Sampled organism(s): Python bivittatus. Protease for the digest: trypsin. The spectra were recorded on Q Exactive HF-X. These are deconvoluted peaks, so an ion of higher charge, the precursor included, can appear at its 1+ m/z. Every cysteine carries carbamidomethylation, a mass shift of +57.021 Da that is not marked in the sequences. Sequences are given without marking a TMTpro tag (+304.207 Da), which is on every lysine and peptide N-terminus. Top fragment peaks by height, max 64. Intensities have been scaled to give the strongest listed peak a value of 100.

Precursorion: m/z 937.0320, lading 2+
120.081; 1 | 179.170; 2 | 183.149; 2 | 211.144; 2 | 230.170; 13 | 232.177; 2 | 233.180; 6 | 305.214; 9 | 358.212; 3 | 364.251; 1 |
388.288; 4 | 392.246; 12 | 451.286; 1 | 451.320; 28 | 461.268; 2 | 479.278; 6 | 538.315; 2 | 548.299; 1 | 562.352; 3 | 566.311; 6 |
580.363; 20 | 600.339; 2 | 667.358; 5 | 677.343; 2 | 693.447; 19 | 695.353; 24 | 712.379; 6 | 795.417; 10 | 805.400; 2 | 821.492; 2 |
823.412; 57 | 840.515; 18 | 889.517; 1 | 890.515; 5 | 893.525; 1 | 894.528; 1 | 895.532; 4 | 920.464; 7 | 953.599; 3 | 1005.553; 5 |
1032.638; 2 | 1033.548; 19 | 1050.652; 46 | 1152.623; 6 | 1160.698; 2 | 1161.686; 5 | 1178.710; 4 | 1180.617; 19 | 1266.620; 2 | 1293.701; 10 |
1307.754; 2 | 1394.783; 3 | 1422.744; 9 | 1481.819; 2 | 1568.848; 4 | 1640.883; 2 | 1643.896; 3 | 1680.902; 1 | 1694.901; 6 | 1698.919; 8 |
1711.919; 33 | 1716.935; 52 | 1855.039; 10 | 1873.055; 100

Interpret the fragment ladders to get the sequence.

The 2+ precursor at m/z 937.0320 corresponds to a neutral mass of 1872.049 Da.

Stepping through the y ions from the C-terminus, beginning from water plus a proton (19.018):
y1 451.320: +432.302 = K(+304.21)
y2 580.363: +129.043 = E
y3 693.447: +113.084 = L/I
y4 840.515: +147.068 = F
y5 953.599: +113.084 = L/I
y6 1050.652: +97.053 = P
y7 1178.710: +128.058 = Q
y8 1307.754: +129.044 = E
y9 1394.783: +87.029 = S
y10 1481.819: +87.036 = S
From the final y ion to the whole peptide (MH+): 391.24 = S with the terminal +304.21

b series, reading in from the N-terminus, initial value a proton (1.007):
b1 392.246: +391.239 = S with the terminal +304.21
b2 479.278: +87.032 = S
b3 566.311: +87.033 = S
b4 695.353: +129.042 = E
b5 823.412: +128.059 = Q
b6 920.464: +97.052 = P
b7 1033.548: +113.084 = L/I
b8 1180.617: +147.069 = F
b9 1293.701: +113.084 = L/I
b10 1422.744: +129.043 = E
From the end of the b ladder to the whole peptide (MH+, less water): 432.30 = K(+304.21)

The spectrum is assigned to SSSEQPLFLEK, calculated mass 1872.049 Da. Note that the steps do not separate L from I.

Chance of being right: 0.99
Ion assignments: 451.320 -> y(1), 580.363 -> y(2), 693.447 -> y(3), 840.515 -> y(4), 953.599 -> y(5), 1050.652 -> y(6), 1178.710 -> y(7), 1307.754 -> y(8), 1394.783 -> y(9), 1481.819 -> y(10), 392.246 -> b(1), 479.278 -> b(2), 566.311 -> b(3), 695.353 -> b(4), 823.412 -> b(5), 920.464 -> b(6), 1033.548 -> b(7), 1180.617 -> b(8), 1293.701 -> b(9), 1422.744 -> b(10), 562.352 -> y(2)-H2O, 1032.638 -> y(6)-H2O, 1160.698 -> y(7)-H2O, 1161.686 -> y(7)-NH3, 461.268 -> b(2)-H2O, 548.299 -> b(3)-H2O, 677.343 -> b(4)-H2O, 805.400 -> b(5)-H2O, 364.251 -> a(1), 451.286 -> a(2), 538.315 -> a(3), 667.358 -> a(4), 795.417 -> a(5), 1005.553 -> a(7), 1152.623 -> a(8), 1873.055 -> p, 183.149 -> int. PL-CO, 211.144 -> int. PL, 358.212 -> int. PLF, 600.339 -> int. PLFLE, 120.081 -> immonium F, 305.214 -> whole tag